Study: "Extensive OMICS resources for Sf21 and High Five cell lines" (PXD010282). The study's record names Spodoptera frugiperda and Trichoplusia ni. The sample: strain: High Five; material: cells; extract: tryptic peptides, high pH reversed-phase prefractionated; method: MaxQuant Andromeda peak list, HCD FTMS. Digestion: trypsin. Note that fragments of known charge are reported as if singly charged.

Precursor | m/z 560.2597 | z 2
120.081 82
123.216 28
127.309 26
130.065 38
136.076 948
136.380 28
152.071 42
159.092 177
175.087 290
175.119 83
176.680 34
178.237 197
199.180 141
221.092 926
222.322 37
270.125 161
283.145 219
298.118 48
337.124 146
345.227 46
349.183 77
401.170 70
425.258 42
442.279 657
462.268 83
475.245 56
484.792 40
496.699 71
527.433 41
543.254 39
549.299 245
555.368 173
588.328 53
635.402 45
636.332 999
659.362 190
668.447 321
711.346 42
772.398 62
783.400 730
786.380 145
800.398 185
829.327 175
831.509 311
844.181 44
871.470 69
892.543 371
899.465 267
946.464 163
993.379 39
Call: [+42.0106]-MYFSSISSR
Certainty: high, 99%
Mods: acetylation on the N-terminus | Formula: C49H74N12O16S | Calculated mass: 1118.5066 Da | Explained intensity: 37% | Cleavages seen: 7 of 8 | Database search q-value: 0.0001
Fragment annotation: 175.119 [y1], 349.183 [y3], 462.268 [y4], 549.299 [y5], 636.332 [y6], 783.400 [y7], 946.464 [y8], 337.124 [b2], 120.081 [F immonium], 136.076 [Y immonium]